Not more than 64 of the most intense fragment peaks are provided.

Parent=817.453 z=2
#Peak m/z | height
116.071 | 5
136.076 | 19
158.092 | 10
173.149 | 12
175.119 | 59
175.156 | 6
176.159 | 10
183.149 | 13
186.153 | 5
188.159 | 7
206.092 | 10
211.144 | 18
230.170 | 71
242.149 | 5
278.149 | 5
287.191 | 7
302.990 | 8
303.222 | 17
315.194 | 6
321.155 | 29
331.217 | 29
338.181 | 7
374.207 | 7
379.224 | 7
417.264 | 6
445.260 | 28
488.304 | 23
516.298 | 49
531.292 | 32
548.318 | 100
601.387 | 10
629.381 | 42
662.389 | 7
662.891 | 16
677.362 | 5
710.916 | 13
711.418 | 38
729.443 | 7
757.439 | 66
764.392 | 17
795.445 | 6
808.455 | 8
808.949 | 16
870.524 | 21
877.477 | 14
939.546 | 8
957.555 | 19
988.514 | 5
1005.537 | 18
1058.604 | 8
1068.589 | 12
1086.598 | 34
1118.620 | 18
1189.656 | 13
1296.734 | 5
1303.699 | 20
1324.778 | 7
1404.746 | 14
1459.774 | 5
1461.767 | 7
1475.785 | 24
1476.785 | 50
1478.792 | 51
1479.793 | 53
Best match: [TMT6plex]-TNALQISEPLYR [99%]
Calculated monoisotopic mass: 1632.9038 Da
Share of listed intensity explained: 70%
Bonds covered: 10 of 11
From protein: Nebulin (NEB, F6U1P4)
Taxon: Equus caballus
Precursor neutral mass: 1632.891 Da
Order taken from the database: P9-L10
Peak annotations: imm. Y (136.076), y1-NH3 (158.092), y1 (175.119), PL-CO internal (183.149), PL internal (211.144), intact tag (230.170), LQ internal (242.149), a1 (303.222), y2-NH3 (321.155), b1 (331.217), y2 (338.181), PLY internal (374.207), a2 (417.264), b2 (445.260), a3 (488.304), b3 (516.298), y4-NH3 (531.292), y4 (548.318), a4 (601.387), b4 (629.381), y5 (677.362), a5 (729.443), b5 (757.439), y6 (764.392), p-H2O^2 (808.455), p-NH3^2 (808.949), b6 (870.524), y7 (877.477), b7-H2O (939.546), b7 (957.555), y8-NH3 (988.514), y8 (1005.537), a8 (1058.604), b8-H2O (1068.589), b8 (1086.598), y9 (1118.620), y10 (1189.656), b10 (1296.734), y11 (1303.699)

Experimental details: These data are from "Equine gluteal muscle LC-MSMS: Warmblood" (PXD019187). The biological material was derived from Equus caballus. Experimental condition: strain: Warmblood; material: gluteus medius muscle; mixed groups: myofibrillar myopathy and control horses in one TMT10 set; extract: RIPA buffer protein extract, tryptic peptides. The digesting enzyme was trypsin. Measurements were performed with Q Exactive HF as the instrument.